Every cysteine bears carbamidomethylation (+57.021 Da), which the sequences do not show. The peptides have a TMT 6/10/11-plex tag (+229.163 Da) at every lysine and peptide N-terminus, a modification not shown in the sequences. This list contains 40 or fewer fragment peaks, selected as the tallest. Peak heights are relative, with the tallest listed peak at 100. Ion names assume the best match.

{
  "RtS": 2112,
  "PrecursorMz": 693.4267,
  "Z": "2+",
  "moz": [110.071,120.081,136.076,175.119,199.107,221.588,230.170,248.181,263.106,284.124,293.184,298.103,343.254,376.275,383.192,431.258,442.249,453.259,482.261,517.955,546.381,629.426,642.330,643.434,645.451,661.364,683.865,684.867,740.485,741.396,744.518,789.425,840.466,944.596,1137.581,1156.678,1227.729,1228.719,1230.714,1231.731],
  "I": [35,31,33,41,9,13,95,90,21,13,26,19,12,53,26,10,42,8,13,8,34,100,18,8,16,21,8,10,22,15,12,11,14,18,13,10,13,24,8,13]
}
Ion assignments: 376.28: y1, 546.38: y3, 645.45: y4, 744.52: y5, 944.60: y7, 442.25: b2, 642.33: b4, 741.40: b5, 840.47: b6, 230.17: cleaved tag
Candidate: PDAEVVGLK (prob. 99%)
Modified residues: only the fixed ones; Precursor error: +4.1 ppm; Backbone bonds with an ion: 5 of 8; Cleavage: one end was not made by the enzyme; Order not fixed by the main ion series: P1-D2, A3-E4, G7-L8

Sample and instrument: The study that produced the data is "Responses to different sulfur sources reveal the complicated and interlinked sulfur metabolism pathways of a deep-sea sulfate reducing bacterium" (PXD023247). Species sampled: Oceanidesulfovibrio marinus. Experimental condition: run type: fraction series; strain: CS1; material: cells. For digestion, trypsin was used. Instrument: Q Exactive Plus, HCD.